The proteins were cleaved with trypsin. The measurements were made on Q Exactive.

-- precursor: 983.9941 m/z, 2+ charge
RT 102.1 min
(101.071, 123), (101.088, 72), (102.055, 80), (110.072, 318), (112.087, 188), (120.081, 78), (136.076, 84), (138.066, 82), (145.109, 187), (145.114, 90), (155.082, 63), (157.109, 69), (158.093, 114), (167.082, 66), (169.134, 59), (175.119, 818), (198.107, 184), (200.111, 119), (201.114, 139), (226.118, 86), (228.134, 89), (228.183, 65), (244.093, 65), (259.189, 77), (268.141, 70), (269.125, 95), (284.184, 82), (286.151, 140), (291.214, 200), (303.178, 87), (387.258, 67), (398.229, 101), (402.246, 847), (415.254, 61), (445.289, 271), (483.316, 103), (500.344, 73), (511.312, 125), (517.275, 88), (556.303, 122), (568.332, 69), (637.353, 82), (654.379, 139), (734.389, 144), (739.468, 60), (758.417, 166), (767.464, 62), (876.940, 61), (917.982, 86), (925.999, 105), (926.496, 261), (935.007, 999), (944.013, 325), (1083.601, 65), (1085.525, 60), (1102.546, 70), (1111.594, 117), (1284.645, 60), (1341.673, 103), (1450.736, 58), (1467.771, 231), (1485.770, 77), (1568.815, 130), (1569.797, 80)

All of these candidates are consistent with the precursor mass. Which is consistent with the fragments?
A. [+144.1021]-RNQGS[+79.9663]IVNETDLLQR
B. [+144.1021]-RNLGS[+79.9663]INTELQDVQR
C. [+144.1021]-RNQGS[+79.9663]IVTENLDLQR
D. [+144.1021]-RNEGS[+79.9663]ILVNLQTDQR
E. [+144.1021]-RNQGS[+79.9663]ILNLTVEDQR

(B)
Matching the b and y ions to the spectrum gives 3 for A, 7 for B, 4 for C, 3 for D and 3 for E.

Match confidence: 99%
Marked peaks:
* 935.007 = parent-H3PO4++
* 402.246 = y3
* 175.119 = y1
* 1467.771 = b12-H3PO4
* 112.087 = imm(R-NH3)
* 145.109 = tag ion
* 758.417 = y6
* 734.389 = b12-H3PO4++
* 286.151 = y2-NH3
* 654.379 = b5-H3PO4
* 1568.815 = y14-H3PO4
* 511.312 = b3-NH3
* 101.071 = imm(Q)
* 556.303 = b9-H3PO4++
* 1111.594 = b9-H3PO4
* 158.093 = y1-NH3
* 1341.673 = y12-H3PO4
* 398.229 = b2-NH3
* 228.134 = int. NL
* 517.275 = y4
* 303.178 = y2
* 102.055 = imm(E)
* 500.344 = a3
* 1102.546 = y9
* 568.332 = b4-NH3
* 157.109 = y1-H2O
* 387.258 = a2
* 244.093 = int. QD
* 767.464 = b6-H3PO4
* 415.254 = b2
* 1085.525 = y9-NH3
* 1284.645 = y11-H3PO4